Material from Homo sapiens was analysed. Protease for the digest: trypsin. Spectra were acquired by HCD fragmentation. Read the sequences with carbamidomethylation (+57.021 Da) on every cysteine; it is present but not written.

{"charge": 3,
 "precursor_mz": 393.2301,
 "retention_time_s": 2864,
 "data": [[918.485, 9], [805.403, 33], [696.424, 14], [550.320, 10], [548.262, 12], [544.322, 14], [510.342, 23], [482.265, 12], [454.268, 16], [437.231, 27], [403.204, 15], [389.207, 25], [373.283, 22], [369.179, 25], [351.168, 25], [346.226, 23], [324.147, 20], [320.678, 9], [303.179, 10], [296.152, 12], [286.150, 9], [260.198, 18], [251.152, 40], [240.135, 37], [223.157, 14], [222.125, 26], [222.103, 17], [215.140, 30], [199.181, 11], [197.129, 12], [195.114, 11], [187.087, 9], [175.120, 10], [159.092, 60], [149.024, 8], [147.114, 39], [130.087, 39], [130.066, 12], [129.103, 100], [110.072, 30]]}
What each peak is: y1 147.114; y2 260.198; y3 373.283; y4 510.342; y5 696.424; b2 240.135; b3 369.179; b4 482.265; b6 805.403; b6^2+ 403.204; b7 918.485; y1-H2O 129.103; y1-NH3 130.087; b2-H2O 222.125; b3-H2O 351.168; a4 454.268; internal HL-CO 223.157; internal HL 251.152; internal WH-CO 296.152; internal WH 324.147; internal IWH 437.231; internal IWHL 550.320; immonium H 110.072; immonium W 159.092
Peptide: (pyro)-QKEIWHLLK (99%)
Modified residues: cyclisation to pyroglutamate on the N-terminus | Calculated mass: 1176.6655 Da | Error: +2.5 ppm | Explained intensity: 75% | Bonds covered: 7 of 8 | Precursor neutral mass: 1176.668 Da